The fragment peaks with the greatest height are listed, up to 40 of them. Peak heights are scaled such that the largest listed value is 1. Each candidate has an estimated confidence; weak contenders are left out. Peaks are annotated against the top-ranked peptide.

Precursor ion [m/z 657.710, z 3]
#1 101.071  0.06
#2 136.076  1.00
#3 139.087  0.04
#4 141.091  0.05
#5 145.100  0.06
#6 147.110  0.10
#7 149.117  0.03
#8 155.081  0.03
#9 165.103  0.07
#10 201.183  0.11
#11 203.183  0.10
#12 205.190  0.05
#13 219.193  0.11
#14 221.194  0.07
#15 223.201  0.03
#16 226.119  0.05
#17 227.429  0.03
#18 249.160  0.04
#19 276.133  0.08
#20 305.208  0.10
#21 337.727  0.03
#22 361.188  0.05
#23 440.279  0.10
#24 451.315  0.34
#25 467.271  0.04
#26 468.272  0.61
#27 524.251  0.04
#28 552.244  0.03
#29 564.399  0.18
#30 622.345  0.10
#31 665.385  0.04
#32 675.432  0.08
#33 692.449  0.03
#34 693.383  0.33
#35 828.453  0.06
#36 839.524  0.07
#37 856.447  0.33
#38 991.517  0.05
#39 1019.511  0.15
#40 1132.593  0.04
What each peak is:
- 451.315: y1 +K(itraq8)
- 564.399: y2 +I
- 692.449: y3 +Q
- 839.524: y4 +F
- 468.272: b1 +(itraq8)-Y
- 622.345: b3 +PG
- 693.383: b4 +A
- 856.447: b5 +Y
- 1019.511: b6 +Y
- 1132.593: b7 +I
- 675.432: y3-NH3
- 440.279: a1
- 665.385: a4
- 828.453: a5
- 991.517: a6
- 155.081: int. PG
- 226.119: int. PGA
- 276.133: int. FQ
- 552.244: int. PGAYY
- 101.071: immonium Q
- 136.076: immonium Y
- 305.208: whole tag
Leading candidate: (itraq8)-YPGAYYIFQIK(itraq8) (secure, 99%)
Modifications: an iTRAQ 8-plex tag on the N-terminus and an iTRAQ 8-plex tag on K11; Share of listed intensity explained: 79%; Backbone bonds with an ion: 9 of 10; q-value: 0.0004; Source protein: Fibulin-5 (FBLN5, A0A8C2PBW8); Species: Capra hircus

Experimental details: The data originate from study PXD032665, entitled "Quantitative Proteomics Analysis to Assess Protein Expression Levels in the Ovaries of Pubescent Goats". The sample under study is from Capra hircus. Conditions of this sample: strain: Anhui white goat; material: ovary; itraq mix: prepubertal and pubertal ovaries. The digest was prepared with trypsin. Instrument | Q Exactive HF.